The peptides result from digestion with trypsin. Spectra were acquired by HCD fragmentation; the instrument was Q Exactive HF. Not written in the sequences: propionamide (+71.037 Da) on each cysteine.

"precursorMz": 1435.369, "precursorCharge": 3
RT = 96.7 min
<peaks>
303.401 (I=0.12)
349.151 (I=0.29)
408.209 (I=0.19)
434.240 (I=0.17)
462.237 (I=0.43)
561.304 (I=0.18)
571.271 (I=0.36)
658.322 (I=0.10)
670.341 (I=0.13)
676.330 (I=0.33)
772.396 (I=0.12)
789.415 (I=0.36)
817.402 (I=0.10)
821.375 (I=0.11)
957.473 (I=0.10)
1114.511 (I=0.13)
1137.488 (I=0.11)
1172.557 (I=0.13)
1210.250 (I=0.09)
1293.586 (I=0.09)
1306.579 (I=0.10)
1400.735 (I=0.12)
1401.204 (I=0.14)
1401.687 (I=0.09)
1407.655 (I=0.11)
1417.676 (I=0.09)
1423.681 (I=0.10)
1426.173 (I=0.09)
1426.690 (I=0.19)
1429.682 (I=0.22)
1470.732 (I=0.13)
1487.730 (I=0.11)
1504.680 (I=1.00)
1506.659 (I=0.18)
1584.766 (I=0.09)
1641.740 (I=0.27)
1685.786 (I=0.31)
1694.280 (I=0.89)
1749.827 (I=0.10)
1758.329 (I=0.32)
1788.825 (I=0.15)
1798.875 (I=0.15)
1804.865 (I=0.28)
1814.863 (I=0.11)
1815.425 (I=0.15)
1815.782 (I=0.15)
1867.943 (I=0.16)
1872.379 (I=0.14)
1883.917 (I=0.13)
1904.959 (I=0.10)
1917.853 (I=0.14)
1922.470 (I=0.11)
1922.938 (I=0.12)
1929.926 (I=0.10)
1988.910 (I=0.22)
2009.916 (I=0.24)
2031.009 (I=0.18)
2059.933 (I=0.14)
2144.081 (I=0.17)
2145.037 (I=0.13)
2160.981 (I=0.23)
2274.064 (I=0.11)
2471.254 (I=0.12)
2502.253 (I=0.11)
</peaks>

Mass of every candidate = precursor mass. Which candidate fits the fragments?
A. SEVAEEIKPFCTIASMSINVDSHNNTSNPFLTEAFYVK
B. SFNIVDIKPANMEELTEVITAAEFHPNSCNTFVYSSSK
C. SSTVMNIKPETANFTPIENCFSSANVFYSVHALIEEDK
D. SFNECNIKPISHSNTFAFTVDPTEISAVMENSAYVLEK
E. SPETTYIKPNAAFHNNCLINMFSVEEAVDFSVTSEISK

Result: B, SFNIVDIKPANMEELTEVITAAEFHPNSCNTFVYSSSK.

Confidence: 99%
Fragment annotation: 408.21 [y4] | 571.27 [y5] | 670.34 [y6] | 817.40 [y7] | 1293.59 [y11] | 1504.68 [y13] | 1641.74 [y14] | 821.38 [y14++] | 1788.83 [y15] | 1917.85 [y16] | 1988.91 [y17] | 2059.93 [y18] | 2160.98 [y19] | 2274.06 [y20] | 1694.28 [y30++] | 1758.33 [y31++] | 1814.86 [y32++] | 1872.38 [y33++] | 349.15 [b3] | 462.24 [b4] | 561.30 [b5] | 676.33 [b6] | 789.42 [b7] | 2031.01 [b18] | 2144.08 [b19] | 1685.79 [y30-NH3++] | 1749.83 [y31-NH3++] | 658.32 [b6-H2O] | 772.40 [b7-NH3] | 957.47 [b17-H2O++] | 434.24 [a4] | 1429.68 [precursor-NH3+++]